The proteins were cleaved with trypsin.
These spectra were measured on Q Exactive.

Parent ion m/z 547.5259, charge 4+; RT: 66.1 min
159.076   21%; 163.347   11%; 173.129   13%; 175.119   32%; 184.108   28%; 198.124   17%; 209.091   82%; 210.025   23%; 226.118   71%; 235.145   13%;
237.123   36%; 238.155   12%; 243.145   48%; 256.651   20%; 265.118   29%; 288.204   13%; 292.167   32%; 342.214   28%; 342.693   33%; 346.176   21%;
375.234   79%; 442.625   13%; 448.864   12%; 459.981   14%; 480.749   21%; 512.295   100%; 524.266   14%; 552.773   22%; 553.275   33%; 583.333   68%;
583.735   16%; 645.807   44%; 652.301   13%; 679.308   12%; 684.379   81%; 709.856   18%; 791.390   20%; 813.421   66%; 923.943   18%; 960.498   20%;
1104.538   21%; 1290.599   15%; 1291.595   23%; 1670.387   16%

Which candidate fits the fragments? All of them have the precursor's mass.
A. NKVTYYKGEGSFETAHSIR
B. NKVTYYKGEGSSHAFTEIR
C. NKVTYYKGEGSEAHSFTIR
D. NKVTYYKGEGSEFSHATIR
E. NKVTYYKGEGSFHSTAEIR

A
The b and y ion matches total 21 for A, 13 for B, 13 for C, 15 for D and 14 for E.

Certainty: very strong
Peak labels: 175.12 y1, 226.12 b2-NH3, 237.12 int(TY-CO), 243.15 b2, 256.65 y4 2+, 265.12 int(TY), 288.20 y2, 292.17 y5 2+, 342.21 b3, 342.69 y6 2+, 375.23 y3, 480.75 y8 2+, 512.30 y4, 524.27 y9 2+, 552.77 y10 2+, 583.33 y5, 645.81 y12 2+, 684.38 y6, 709.86 y13 2+, 791.39 y14 2+, 813.42 y7, 960.50 y8, 1104.54 y10, 1290.60 y12, 1291.60 y12 13C